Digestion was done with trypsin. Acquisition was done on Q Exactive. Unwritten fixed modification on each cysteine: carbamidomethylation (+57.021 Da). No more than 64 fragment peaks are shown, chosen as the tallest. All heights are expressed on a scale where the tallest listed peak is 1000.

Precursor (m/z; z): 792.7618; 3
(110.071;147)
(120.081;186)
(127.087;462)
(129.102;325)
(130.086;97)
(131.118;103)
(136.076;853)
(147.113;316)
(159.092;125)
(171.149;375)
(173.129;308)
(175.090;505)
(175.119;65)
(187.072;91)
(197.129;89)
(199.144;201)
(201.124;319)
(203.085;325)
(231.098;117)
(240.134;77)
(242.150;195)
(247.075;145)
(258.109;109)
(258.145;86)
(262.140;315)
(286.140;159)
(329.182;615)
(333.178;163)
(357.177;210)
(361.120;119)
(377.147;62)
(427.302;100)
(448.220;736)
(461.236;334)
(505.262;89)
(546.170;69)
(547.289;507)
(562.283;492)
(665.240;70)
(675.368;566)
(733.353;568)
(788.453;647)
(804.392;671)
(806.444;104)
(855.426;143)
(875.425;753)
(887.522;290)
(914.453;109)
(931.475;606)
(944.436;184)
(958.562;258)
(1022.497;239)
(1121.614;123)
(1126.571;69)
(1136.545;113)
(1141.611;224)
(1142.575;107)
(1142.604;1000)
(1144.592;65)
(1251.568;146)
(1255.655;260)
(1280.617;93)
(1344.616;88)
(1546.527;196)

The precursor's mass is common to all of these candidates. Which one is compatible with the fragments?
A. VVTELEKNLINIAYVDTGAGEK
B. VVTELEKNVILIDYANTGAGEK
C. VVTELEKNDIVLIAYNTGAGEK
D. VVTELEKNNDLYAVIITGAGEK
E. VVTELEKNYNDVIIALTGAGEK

D
Counting the matched b and y ions gives 5 for A, 5 for B, 6 for C, 12 for D and 6 for E.

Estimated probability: 0.99
Identified fragments: 129.102 y1-H2O | 130.086 y1-NH3 | 136.076 imm. Y | 147.113 y1 | 171.149 a2 | 199.144 b2 | 258.109 int. AGE | 258.145 y2-H2O | 329.182 y7-H2O²⁺ | 333.178 y3 | 461.236 y5 | 562.283 y6 | 675.368 y7 | 788.453 y8 | 887.522 y9 | 958.562 y10 | 1121.614 y11 | 1142.575 b10 | 1255.655 b11